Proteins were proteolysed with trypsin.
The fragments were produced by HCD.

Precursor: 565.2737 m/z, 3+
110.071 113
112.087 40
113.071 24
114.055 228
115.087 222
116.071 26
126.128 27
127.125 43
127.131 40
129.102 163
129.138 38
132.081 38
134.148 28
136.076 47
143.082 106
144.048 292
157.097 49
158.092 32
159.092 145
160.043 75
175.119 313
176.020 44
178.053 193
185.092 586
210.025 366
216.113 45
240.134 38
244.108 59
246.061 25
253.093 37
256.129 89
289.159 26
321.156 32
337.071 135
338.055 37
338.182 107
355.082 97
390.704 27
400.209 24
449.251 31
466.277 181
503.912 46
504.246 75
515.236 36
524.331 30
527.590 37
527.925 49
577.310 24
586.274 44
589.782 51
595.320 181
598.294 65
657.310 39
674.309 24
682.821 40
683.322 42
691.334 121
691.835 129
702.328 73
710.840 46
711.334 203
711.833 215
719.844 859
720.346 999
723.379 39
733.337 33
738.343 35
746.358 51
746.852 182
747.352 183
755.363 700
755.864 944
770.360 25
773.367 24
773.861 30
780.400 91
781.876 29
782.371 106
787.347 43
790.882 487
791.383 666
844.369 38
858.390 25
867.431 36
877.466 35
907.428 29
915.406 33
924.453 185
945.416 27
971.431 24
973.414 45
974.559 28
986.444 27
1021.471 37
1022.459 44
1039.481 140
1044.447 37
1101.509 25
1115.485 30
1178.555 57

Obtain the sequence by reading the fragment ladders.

The precursor, m/z 565.2737 with charge state 3+, has neutral mass 1692.799 Da.

y fragments, read from the C-terminus, starting with one water and one proton (19.018):
y1 175.119: +156.101 = R
y2 338.182: +163.063 = Y
y3 466.277: +128.095 = K
y4 595.320: +129.043 = E
y5 723.379: +128.059 = Q
y6 780.400: +57.021 = G
y7 867.431: +87.031 = S
y8 924.453: +57.022 = G
y9 1039.481: +115.028 = D
Delta mass, final y ion to intact peptide (MH+): 654.33 = an open gap

Reading the b ions from the N-terminus, with a proton (1.007) as the start:
b1 114.055: +113.048 = A with the terminal +42.01
b2 185.092: +71.037 = A
b3 256.129: +71.037 = A
b ion 770.360: +514.231 = an open gap
b ion 971.431: +201.071 = a gap consistent with N + S

Joining the ladders at b 256.129 and y 1039.481: 399.20 = an open gap

Putting the steps together: (ac)-AAA[gap 399.20]DGSGQEKYR. This is not a full sequence.

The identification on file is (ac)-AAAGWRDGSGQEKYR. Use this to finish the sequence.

399.20 = GWR (calculated 399.202)
Total: 1692.797 Da calculated, 1692.799 Da from the precursor.

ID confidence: high, 99%
Labelled peaks: [(112.087, "immonium R-NH3"), (114.055, "b1"), (115.087, "int. AA-CO"), (136.076, "immonium Y"), (143.082, "int. AA"), (157.097, "a2"), (158.092, "y1-NH3"), (159.092, "immonium W"), (175.119, "y1"), (185.092, "b2"), (216.113, "int. GW-CO"), (244.108, "int. GW"), (256.129, "b3"), (289.159, "y4-H2O²⁺"), (321.156, "y2-NH3"), (338.182, "y2"), (390.704, "y6²⁺"), (400.209, "int. GWR"), (449.251, "y3-NH3"), (466.277, "y3"), (503.912, "y13³⁺"), (504.246, "y13³⁺ M+1"), (515.236, "int. GWRD"), (527.590, "y14³⁺"), (527.925, "y14³⁺ M+1"), (577.310, "y4-H2O"), (589.782, "y10-NH3²⁺"), (595.320, "y4"), (598.294, "y10²⁺"), (682.821, "y11-NH3²⁺"), (683.322, "y11-NH3²⁺ M+1"), (691.334, "y11²⁺"), (691.835, "y11²⁺ M+1"), (710.840, "y12-H2O²⁺"), (711.334, "y12-NH3²⁺"), (711.833, "y12-NH3²⁺ M+1"), (719.844, "y12²⁺"), (720.346, "y12²⁺ M+1"), (723.379, "y5"), (746.358, "y13-H2O²⁺"), (746.852, "y13-NH3²⁺"), (747.352, "y13-NH3²⁺ M+1"), (755.363, "y13²⁺"), (755.864, "y13²⁺ M+1"), (770.360, "b7"), (780.400, "y6"), (781.876, "y14-H2O²⁺"), (782.371, "y14-NH3²⁺"), (790.882, "y14²⁺"), (791.383, "y14²⁺ M+1"), (867.431, "y7"), (907.428, "y8-NH3"), (924.453, "y8"), (971.431, "b10"), (1021.471, "y9-H2O"), (1022.459, "y9-NH3"), (1039.481, "y9"), (1178.555, "y10-NH3")]